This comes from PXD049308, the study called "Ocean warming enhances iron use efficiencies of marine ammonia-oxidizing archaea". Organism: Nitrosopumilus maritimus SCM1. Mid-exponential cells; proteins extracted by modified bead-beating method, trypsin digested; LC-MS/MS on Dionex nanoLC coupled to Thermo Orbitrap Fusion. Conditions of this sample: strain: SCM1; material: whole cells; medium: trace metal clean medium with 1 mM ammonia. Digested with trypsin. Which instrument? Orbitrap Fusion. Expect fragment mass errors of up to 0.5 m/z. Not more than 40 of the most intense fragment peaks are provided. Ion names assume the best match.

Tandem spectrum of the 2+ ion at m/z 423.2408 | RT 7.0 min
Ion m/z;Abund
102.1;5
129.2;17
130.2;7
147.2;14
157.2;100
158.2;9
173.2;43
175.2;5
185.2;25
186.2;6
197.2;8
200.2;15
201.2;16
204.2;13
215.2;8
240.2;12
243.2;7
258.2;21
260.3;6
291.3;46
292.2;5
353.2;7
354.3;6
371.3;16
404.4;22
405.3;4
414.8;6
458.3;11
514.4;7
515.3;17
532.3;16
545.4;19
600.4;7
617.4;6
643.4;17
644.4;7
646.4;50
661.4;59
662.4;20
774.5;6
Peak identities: 147.2 is y1 | 204.2 is y2 | 291.3 is y3 | 404.4 is y4 | 532.3 is y5 | 661.4 is y6 | 774.5 is y7 | 185.2 is b2 | 129.2 is y1-18 | 514.4 is y5-18 | 515.3 is y5-17 | 643.4 is y6-18 | 157.2 is a2 | 405.3 is y4 isotope | 662.4 is y6 isotope
Proposed peptide: ALEQISGK (0.99)
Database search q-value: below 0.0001 | Protein: Large ribosomal subunit protein uL5 (rpl5, A9A5I2) | Position in protein: 36-43 | Measured neutral mass: 844.467 Da | Residues the ladder does not order: none